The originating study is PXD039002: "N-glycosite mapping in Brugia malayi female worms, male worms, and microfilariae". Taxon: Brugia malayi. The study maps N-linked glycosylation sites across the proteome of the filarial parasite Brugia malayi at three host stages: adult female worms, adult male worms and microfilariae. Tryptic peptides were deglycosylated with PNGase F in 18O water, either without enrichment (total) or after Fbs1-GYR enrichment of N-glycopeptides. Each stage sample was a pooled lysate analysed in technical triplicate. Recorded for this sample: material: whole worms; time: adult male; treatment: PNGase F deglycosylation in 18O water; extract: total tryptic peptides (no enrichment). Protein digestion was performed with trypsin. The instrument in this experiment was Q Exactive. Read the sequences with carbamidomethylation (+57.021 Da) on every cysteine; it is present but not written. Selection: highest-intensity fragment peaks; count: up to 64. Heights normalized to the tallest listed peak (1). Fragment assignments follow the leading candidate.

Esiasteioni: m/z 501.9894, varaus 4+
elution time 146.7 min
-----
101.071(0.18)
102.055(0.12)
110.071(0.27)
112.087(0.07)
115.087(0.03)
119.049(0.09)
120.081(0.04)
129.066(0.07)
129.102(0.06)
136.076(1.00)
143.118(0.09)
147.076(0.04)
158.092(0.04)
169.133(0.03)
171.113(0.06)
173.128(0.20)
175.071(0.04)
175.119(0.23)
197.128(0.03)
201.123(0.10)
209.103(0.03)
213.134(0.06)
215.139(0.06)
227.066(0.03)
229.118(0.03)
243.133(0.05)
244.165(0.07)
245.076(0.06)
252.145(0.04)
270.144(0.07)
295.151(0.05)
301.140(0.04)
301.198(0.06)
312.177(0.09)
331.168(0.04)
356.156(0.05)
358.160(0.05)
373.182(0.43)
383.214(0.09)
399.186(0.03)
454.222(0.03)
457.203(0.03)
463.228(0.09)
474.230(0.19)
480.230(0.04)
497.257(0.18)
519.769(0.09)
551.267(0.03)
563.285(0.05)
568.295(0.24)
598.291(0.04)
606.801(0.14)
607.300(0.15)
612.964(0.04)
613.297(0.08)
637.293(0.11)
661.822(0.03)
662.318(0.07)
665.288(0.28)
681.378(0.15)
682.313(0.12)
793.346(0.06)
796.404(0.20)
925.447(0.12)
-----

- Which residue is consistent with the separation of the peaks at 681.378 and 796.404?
  Measured gap 115.026 versus residue mass 115.027: a match to aspartate (D).

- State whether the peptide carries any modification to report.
  No, nothing to report.

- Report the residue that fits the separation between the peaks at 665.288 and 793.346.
  Here the gap is 128.058, a match for glutamine (Q) with its residue mass of 128.059.

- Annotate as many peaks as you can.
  {"175.12": "y1", "312.18": "y2", "383.21": "y3", "497.26": "y4", "568.30": "y5", "681.38": "y6", "796.40": "y7", "925.45": "y8", "463.23": "y8++", "519.77": "y9++", "563.29": "y10++", "606.80": "y11++", "373.18": "b3", "665.29": "b5", "793.35": "b6", "158.09": "y1-NH3", "295.15": "y2-NH3", "480.23": "y4-NH3", "551.27": "y5-NH3", "454.22": "y8-H2O++", "598.29": "y11-NH3++", "661.82": "y12-H2O++", "662.32": "y12-NH3++", "356.16": "b3-NH3", "637.29": "a5", "147.08": "SS-CO internal", "173.13": "SL-CO internal", "175.07": "SS internal", "201.12": "SL internal", "209.10": "AH internal", "215.14": "LE-CO internal", "227.07": "DE-H2O internal", "229.12": "DL internal", "243.13": "LE internal", "245.08": "DE internal", "358.16": "LED internal", "101.07": "immonium Q", "102.06": "immonium E", "110.07": "immonium H", "112.09": "immonium R-NH3", "136.08": "immonium Y", "607.30": "y11++ isotope"}

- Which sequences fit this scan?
  RTDEYQSSLEDLANAHR (very strong)

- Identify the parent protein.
  Major antigen (Bma-lfi-1.2, A0A4E9EQ38), residues 1406 to 1422.

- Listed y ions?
  y1, y2, y3, y4, y5, y6, y7, y8, y9, y10 and y11.